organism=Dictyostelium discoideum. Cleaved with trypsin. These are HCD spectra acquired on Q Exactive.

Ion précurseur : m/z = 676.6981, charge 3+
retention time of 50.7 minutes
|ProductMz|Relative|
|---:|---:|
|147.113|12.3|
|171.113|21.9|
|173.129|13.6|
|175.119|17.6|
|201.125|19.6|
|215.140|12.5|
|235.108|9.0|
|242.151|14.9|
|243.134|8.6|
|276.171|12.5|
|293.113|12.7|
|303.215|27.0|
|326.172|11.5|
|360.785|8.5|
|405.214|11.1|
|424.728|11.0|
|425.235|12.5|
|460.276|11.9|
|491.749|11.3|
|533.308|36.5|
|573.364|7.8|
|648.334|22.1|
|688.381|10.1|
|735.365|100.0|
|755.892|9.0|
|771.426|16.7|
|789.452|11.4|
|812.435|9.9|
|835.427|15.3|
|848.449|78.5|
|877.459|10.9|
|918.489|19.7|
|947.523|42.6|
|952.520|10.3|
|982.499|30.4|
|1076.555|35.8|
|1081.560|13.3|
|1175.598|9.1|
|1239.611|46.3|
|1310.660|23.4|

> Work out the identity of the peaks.
175.119 y1 +R
303.215 y2 +K
533.308 y4 +TE
648.334 y5 +D
735.365 y6 +S
848.449 y7 +L
424.728 y7 2+
947.523 y8 +V
1076.555 y9 +E
1310.660 y11 +AY
755.892 y13 2+ +TV
812.435 y14 2+ +L
276.171 b2 +FK
405.214 b3 +E
789.452 b7
952.520 b8 +Y
1081.560 b9 +E
171.113 internal VA
173.129 internal TV-CO
201.125 internal TV
215.140 internal LT
235.108 internal AY
243.134 internal EL
293.113 internal YE

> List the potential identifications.
FKELTVAYEVLSDTEKR, probability 0.99

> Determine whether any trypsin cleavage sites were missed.
The number of missed sites is 2: after K2 and K16.

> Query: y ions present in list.
y1, y2, y4, y5, y6, y7, y8, y9, y11, y13 and y14.

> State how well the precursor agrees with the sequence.
The m/z calculates to 676.6931, so the error is +7.4 ppm.

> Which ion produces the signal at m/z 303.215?
It is y2 at m/z 303.215: the last 2 residues (KR), charge 1+.